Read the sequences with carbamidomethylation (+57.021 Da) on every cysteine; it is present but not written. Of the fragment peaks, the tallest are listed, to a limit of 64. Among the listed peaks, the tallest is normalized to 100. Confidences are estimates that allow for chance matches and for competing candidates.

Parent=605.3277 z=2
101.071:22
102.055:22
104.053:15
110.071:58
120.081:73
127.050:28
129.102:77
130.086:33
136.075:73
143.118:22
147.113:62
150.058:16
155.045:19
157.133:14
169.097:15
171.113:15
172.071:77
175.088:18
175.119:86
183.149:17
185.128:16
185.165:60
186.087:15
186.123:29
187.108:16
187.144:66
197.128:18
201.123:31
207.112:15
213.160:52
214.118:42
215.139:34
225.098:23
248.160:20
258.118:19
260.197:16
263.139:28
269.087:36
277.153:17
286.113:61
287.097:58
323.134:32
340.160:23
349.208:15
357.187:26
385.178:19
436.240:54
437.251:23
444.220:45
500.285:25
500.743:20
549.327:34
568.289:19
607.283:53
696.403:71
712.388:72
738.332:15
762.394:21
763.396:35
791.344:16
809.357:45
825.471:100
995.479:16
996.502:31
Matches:
#1 GNNVLYISTTK	high
Molecular formula: C53H88N14O18
Calculated mass: 1208.6401 Da
Precursor mass error: +0.6 ppm
Intensity explained: 33%
Neutral mass: 1208.641 Da
Residues the ladder does not order: G1-N2
Fragment annotation: 147.11 [y1] | 248.16 [y2] | 349.21 [y3] | 436.24 [y4] | 549.33 [y5] | 712.39 [y6] | 825.47 [y7] | 172.07 [b2] | 286.11 [b3] | 129.10 [y1-H2O] | 130.09 [y1-NH3] | 155.05 [b2-NH3] | 269.09 [b3-NH3] | 258.12 [a3] | 136.08 [Imm-Y]

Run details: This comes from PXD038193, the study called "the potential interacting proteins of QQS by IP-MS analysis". Sample species: Arabidopsis thaliana. Experimental condition: material: anthers; time: flower stage 12-15; genotype: QQS overexpression (35S:QQS-Flag); extract: anti-FLAG immunoprecipitation. Enzymatic digestion was performed using trypsin. Spectra were recorded on LTQ using HCD fragmentation.